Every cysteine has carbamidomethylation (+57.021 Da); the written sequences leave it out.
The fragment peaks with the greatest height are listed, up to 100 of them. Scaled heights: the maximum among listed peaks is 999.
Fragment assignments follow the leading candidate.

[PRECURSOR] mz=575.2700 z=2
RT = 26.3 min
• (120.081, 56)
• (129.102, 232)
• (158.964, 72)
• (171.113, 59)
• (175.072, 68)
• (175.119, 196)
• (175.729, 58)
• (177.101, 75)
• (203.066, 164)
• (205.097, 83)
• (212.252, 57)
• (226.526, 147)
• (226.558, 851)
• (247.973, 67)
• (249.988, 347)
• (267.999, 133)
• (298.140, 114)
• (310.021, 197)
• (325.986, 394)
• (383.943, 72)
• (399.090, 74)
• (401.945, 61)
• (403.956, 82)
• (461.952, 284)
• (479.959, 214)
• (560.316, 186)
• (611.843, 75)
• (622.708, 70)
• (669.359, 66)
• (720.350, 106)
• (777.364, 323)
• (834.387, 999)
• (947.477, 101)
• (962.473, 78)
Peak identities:
175.12	y1 +R
560.32	y5
720.35	y6 +C
777.36	y7 +G
834.39	y8 +G
947.48	y9 +L
203.07	b2 +DS
298.14	b3-H2O
175.07	a2
First choice: DSLGGCSANLR
Reliability: very high
Could also be: none
Modifications: only the fixed ones; Elemental formula: C44H76N16O18S; Monoisotopic mass: 1148.5244 Da; Precursor mass error: +0.9 ppm; Matched intensity: 37%; Backbone bonds with an ion: 6 of 10; From protein: L-type lectin-like domain-containing protein (FOMPIDRAFT_1023801, S8E5T3); Position in protein: 176-186; Observed mass: 1148.525 Da; Order taken from the database: D1-S2, S7-L10

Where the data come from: The biological material was derived from Fomitopsis pinicola. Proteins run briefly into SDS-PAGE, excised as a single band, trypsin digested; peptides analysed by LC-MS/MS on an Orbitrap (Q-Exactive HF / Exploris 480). The digest was prepared with trypsin. Instrument: Orbitrap Exploris 480.